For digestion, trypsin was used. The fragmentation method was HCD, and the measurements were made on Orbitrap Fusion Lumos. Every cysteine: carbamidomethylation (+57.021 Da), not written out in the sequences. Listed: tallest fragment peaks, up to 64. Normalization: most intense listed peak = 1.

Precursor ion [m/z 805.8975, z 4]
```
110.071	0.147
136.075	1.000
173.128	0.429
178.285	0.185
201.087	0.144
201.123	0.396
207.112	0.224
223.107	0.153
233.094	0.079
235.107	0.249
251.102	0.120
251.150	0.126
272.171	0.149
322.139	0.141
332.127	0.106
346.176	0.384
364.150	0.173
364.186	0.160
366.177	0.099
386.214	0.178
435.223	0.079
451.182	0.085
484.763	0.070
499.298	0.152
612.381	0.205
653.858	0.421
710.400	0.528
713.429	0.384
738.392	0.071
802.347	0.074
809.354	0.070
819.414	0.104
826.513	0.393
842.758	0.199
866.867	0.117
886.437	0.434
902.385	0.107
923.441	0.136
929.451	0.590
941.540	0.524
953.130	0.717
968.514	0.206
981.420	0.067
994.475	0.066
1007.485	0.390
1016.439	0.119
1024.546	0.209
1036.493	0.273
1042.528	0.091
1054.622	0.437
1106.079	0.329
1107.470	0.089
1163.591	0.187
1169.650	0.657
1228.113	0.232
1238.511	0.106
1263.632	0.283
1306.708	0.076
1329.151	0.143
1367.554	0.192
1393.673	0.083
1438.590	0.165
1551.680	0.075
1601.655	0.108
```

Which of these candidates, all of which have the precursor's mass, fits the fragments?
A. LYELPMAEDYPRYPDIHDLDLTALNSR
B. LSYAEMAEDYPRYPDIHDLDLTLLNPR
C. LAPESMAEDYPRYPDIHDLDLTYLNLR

Option B.

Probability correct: 0.99
Interpreted peaks: 272.171 y2 | 386.214 y3 | 499.298 y4 | 612.381 y5 | 713.429 y6 | 826.513 y7 | 941.540 y8 | 1054.622 y9 | 1169.650 y10 | 1306.708 y11 | 653.858 y11++ | 710.400 y12++ | 1024.546 y17++ | 1106.079 y18++ | 1163.591 y19++ | 1228.113 y20++ | 1263.632 y21++ | 842.758 y21+++ | 1329.151 y22++ | 886.437 y22+++ | 1393.673 y23++ | 929.451 y23+++ | 953.130 y24+++ | 1007.485 y25+++ | 1036.493 y26+++ | 201.123 b2 | 364.186 b3 | 435.223 b4 | 346.176 b3-H2O | 173.128 a2 | 201.087 internal-AE | 207.112 internal-YA-CO | 223.107 internal-SY-CO | 235.107 internal-YA | 251.102 internal-SY | 251.150 internal-IH | 322.139 internal-SYA | 332.127 internal-AEM | 364.150 internal-YAE | 366.177 internal-DIH | 451.182 internal-SYAE | 110.071 Imm-H | 136.075 Imm-Y